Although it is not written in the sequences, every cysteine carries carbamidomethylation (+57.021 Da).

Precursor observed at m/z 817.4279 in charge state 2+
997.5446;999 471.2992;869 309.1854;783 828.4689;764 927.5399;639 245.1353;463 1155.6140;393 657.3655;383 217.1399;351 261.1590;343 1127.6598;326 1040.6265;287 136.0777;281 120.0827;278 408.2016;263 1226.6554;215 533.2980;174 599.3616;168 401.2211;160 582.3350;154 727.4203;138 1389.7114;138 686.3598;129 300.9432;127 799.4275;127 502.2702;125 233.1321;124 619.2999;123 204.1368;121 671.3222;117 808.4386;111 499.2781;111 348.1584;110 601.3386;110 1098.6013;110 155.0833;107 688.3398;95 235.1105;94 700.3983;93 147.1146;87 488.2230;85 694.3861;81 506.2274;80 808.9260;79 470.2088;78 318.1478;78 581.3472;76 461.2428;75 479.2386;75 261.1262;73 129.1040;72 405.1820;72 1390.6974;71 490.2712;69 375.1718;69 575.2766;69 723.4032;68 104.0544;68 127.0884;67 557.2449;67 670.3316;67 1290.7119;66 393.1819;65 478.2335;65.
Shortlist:
  MLYAGTPAEVVTPER | 99%
Elemental formula: C72H116N18O23S | Mass error: +14.1 ppm | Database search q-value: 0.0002 | Taxon: Brochothrix thermosphacta | Neutral mass: 1632.841 Da | Order not shown by the fragments: M1-L2, P7-V10, P13-R15
Ions assigned: 401.2211 (y3), 502.2702 (y4), 601.3386 (y5), 997.5446 (y9), 499.2781 (y9++), 1098.6013 (y10), 1155.6140 (y11), 1226.6554 (y12), 1389.7114 (y13), 245.1353 (b2), 408.2016 (b3), 479.2386 (b4), 490.2712 (y9-H2O++), 686.3598 (y13-H2O++), 619.2999 (b6-H2O), 217.1399 (a2), 393.1819 (int. YAGT), 104.0544 (Imm-M), 136.0777 (Imm-Y)
Likely interfering peptide: STGPYSLVTQQPLGGK (2+, m/z 816.95): 147.1146 (y1), 204.1368 (y2), 261.1590 (y3), 471.2992 (y5), 599.3616 (y6), 727.4203 (y7), 828.4689 (y8), 927.5399 (y9), 1040.6265 (y10), 1127.6598 (y11)

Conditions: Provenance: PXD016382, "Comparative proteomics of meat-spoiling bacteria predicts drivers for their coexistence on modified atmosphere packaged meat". Conditions of this sample: material: bacterial cells; medium: meat simulation medium; time: exponential growth phase. Cleaved with trypsin. The instrument was Q Exactive HF-X, and the fragmentation method was HCD.